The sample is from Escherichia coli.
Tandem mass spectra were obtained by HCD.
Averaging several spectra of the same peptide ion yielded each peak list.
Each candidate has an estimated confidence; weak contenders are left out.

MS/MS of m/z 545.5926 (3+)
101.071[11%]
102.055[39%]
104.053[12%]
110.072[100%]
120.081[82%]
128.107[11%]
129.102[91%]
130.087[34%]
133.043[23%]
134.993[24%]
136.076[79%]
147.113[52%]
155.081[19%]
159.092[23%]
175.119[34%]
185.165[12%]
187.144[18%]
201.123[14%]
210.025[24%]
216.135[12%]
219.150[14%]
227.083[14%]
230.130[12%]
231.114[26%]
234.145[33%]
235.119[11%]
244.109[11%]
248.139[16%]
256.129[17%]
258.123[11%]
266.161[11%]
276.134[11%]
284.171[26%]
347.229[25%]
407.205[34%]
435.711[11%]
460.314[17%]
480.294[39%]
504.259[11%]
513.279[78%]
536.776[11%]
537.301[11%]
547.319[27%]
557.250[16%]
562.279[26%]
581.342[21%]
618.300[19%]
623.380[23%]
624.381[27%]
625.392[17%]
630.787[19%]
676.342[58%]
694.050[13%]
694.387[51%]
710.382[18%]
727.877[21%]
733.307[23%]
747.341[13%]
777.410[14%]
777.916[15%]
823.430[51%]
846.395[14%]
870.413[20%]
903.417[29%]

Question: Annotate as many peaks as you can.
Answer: y(1)+ +K = 147.113, y(2)+ +H = 284.171, y(4)+ +PV = 480.294, y(5)+ +T = 581.342, y(6)+ +E = 710.382, y(7)+ +C[Carbamidomethyl] = 870.413, y(7)++ = 435.711, y(10)++ +GGE = 557.250, y(11)++ +F = 630.787, b(2)+ +QF = 276.134, y(1)-H2O+ = 129.102, y(1)-NH3+ = 130.087, y(2)-H2O+ = 266.161, b(2)-H2O+ = 258.123, b(4)-H2O+ = 504.259, b(6)-H2O+ = 618.300, b(7)-H2O+ = 747.341, a(1)+ = 101.071, a(2)+ = 248.139, imm(E) = 102.055, imm(H) = 110.072, imm(F) = 120.081, imm(C(cam)) = 133.043

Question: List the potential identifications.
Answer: QFVFGGEC[Carbamidomethyl]ETPVHK
Match confidence: 99%

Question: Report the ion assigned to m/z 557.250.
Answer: m/z 557.250 = y(10)++; the last 10 residues (GGECETPVHK), charge 2+.

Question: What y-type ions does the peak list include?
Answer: y1, y2, y4, y5, y6, y7, y10 and y11.

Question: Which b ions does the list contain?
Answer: b2.

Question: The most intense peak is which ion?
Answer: m/z 110.072 is identified as imm(H), representing the immonium ion of histidine.